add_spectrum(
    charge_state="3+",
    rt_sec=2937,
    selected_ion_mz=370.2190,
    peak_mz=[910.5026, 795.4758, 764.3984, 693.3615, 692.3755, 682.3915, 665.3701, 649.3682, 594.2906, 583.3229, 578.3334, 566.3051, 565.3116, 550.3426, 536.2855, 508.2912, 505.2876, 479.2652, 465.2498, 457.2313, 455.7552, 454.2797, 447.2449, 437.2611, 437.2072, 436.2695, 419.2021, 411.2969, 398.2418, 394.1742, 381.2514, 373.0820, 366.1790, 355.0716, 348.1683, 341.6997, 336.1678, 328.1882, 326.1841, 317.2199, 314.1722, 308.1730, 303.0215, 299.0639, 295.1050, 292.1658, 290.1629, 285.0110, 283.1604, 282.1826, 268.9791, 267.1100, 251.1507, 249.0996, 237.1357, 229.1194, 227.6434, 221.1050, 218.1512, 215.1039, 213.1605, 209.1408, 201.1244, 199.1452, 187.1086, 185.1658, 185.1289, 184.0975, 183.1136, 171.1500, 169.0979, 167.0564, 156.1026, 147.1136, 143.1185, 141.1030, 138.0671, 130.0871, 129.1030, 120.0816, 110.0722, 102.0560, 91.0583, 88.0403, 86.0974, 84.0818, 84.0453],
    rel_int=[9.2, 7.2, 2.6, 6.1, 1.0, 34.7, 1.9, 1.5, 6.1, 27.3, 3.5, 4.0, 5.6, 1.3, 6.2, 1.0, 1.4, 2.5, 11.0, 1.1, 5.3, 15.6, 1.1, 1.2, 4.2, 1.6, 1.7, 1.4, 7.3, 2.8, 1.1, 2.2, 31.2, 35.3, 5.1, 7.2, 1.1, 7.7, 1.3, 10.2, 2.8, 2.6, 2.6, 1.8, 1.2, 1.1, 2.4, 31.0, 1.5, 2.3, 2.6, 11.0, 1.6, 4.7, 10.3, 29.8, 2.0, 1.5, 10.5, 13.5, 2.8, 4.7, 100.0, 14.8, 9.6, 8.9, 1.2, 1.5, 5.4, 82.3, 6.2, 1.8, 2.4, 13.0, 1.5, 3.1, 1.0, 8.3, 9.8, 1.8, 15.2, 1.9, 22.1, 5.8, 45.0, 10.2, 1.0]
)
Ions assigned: y(1) +K 147.1136 | y(2) +A 218.1512 | y(3) +V 317.2199 | y(4) +H 454.2797 | y(4)^2+ 227.6434 | y(5) +Q[+0.9840] 583.3229 | y(5)^2+ 292.1658 | y(6) +V 682.3915 | y(6)^2+ 341.6997 | y(7) +L 795.4758 | y(7)^2+ 398.2418 | y(8) +D 910.5026 | y(8)^2+ 455.7552 | y(9)^2+ +V 505.2876 | b(2) +VV 199.1452 | b(3) +D 314.1722 | y(1)-18 129.1030 | y(1)-17 130.0871 | y(2)-17 201.1244 | y(4)-18 436.2695 | y(6)-17 665.3701 | y(8)-17^2+ 447.2449 | a(2) 171.1500 | int(LV-28) 185.1658 | int(VD-28) 187.1086 | int(HV-28) 209.1408 | int(LV) 213.1605 | int(VD) 215.1039 | int(DL) 229.1194 | int(HV) 237.1357 | int(Q[+0.9840]H) 267.1100 | int(HVA) 308.1730 | int(VDL) 328.1882 | int(VQ[+0.9840]H) 366.1790 | int(DLVQ[+0.9840]) 457.2313 | int(VQ[+0.9840]HV) 465.2498 | int(LVQ[+0.9840]H) 479.2652 | immonium K-17 84.0818 | immonium L/I 86.0974 | immonium D 88.0403 | immonium H 110.0722
First choice: VVDLVQ[+0.9840]HVAK
Est. probability: 99%
Modifications: deamidation on Q6
Chemical formula: C50H85N13O15
Cleavages seen: 9 of 9
Measured neutral mass: 1107.635 Da
Residues whose order the peaks leave open: none

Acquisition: Taxon: Homo sapiens. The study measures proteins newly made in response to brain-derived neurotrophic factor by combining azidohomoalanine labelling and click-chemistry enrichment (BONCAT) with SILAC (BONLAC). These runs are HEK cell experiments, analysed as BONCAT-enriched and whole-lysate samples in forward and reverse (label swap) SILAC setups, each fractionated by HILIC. Sample conditions: material: cultured cells; fraction: HILIC fraction 07. The fragmentation method was HCD.